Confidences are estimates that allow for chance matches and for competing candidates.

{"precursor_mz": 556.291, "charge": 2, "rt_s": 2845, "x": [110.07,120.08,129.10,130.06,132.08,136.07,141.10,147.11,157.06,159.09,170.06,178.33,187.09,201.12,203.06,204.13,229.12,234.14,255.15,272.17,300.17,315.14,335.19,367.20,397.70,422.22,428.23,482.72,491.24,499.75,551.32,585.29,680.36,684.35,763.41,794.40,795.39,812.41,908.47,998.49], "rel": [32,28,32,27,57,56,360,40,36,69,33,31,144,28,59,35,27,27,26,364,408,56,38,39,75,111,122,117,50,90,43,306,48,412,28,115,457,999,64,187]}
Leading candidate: LWQVYSTSK
Estimated confidence: very high
Mods: none | Chemical formula: C52H78N12O15 | Calculated mass: 1110.5710 Da | Bond coverage: 8 of 8 | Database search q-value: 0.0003
Marked peaks:
129.10 y1-H2O
136.07 imm(Y)
147.11 y1
159.09 imm(W)
234.14 y2
272.17 a2
300.17 b2
315.14 internal WQ
335.19 y3
397.70 y7-H2O^2
422.22 y4
428.23 b3
491.24 y8-NH3^2
499.75 y8^2
585.29 y5
684.35 y6
794.40 y7-H2O
795.39 y7-NH3
812.41 y7
998.49 y8

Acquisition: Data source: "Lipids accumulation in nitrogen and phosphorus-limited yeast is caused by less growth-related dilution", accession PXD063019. Organisms in this study: Yarrowia lipolytica and Rhodotorula toruloides. Digestion was done with trypsin. Fragmentation used: HCD.